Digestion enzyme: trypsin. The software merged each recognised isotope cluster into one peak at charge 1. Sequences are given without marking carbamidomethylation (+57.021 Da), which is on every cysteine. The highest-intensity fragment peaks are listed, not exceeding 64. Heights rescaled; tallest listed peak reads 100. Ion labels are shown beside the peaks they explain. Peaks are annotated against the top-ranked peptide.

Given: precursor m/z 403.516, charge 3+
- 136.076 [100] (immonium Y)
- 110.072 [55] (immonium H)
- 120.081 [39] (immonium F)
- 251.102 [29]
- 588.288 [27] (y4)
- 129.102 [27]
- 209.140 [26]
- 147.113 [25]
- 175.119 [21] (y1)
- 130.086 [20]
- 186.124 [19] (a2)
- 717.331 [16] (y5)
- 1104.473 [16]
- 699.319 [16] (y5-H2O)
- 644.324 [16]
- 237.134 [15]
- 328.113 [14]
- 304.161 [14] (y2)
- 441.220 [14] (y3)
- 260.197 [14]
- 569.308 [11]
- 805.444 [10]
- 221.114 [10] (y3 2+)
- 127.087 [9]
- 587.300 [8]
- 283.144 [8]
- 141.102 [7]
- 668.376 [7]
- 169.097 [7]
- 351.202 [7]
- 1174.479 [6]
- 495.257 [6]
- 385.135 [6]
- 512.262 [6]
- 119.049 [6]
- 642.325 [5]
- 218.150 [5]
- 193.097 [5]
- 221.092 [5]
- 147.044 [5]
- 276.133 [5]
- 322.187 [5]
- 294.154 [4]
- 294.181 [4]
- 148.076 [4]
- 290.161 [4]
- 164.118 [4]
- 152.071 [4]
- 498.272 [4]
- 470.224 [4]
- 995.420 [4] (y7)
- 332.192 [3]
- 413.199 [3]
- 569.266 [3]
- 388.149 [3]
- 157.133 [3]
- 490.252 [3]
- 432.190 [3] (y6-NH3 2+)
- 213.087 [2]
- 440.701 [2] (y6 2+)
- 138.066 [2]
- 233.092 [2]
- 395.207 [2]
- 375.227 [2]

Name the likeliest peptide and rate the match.
- NVDYEFHER (high, 99%)

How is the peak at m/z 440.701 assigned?
m/z 440.701 is assigned as y6 2+, that is, the last 6 residues (YEFHER), charge 2+.

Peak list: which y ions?
y1, y2, y3, y4, y5, y6 and y7.